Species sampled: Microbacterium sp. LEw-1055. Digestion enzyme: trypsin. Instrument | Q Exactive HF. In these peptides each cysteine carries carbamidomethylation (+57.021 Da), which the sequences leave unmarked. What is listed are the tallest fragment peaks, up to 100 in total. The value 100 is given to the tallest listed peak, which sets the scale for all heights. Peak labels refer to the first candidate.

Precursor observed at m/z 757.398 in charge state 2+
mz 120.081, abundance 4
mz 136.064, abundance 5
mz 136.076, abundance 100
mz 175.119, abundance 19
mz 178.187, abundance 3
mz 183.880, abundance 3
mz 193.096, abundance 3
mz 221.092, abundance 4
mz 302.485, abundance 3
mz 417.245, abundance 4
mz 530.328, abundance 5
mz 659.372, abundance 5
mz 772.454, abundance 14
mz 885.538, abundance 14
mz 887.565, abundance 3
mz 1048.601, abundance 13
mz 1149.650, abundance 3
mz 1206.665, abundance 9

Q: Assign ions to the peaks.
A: imm(Y) 136.076, y1 175.119, int(GY-28) 193.096, int(GY) 221.092, y3 417.245, y4 530.328, y5 659.372, y6 772.454, y7 885.538, y8 1048.601, y9 1149.650, y10 1206.665

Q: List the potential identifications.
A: SGYGTYLLEILER
Certainty: 0.99